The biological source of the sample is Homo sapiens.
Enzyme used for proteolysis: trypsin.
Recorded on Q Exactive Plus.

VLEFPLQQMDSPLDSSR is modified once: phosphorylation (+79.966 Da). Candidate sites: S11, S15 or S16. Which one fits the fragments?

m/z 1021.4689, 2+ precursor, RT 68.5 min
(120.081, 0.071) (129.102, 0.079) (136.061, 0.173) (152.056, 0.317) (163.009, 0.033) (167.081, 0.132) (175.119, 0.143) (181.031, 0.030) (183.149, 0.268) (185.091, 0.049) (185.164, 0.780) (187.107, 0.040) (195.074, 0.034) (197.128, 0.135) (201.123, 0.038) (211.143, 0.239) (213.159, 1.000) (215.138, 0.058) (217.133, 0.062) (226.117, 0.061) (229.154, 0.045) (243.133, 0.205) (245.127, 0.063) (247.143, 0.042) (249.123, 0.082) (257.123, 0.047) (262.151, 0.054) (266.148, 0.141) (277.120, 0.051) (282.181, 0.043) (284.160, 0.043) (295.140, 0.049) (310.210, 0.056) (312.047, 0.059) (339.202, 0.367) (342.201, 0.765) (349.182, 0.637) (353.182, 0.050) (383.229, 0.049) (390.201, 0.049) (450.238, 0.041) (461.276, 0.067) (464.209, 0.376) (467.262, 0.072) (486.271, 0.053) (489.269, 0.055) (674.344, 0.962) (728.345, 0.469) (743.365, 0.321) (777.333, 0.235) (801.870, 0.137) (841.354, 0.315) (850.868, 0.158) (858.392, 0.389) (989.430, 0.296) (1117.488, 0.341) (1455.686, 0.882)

The location is S11: VLEFPLQQMDS[Phospho]PLDSSR. When tested against y3 at 349.182, y4 at 464.209 and y6 at 674.344, the placement at S11 holds and the placement at S15 does not. A fit to y3 at 349.182, y4 at 464.209 and y6 at 674.344 is obtained with S11 and not with S16.

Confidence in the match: 99%
Matched peaks: y1 = 175.119; y2 = 262.151; y3 = 349.182; y4 = 464.209; y6 = 674.344; y13(2+) = 777.333; y14(2+) = 850.868; b2 = 213.159; b3 = 342.201; b4 = 489.269; y2-NH3 = 245.127; y7-H3PO4 = 743.365; y8-H3PO4 = 858.392; y9-H3PO4 = 989.430; y10-H3PO4 = 1117.488; y13-H3PO4 = 1455.686; y13-H3PO4(2+) = 728.345; a2 = 185.164; a4 = 461.276; internal-PL-CO = 183.149; internal-PL = 211.143; internal-LE-CO = 215.138; internal-LE = 243.133; internal-EF-CO = 249.123; internal-QQ = 257.123; internal-EF = 277.120; internal-PLQ = 339.202; internal-LEF = 390.201; internal-PLQQ = 467.262; internal-FPLQ = 486.271; imm. F = 120.081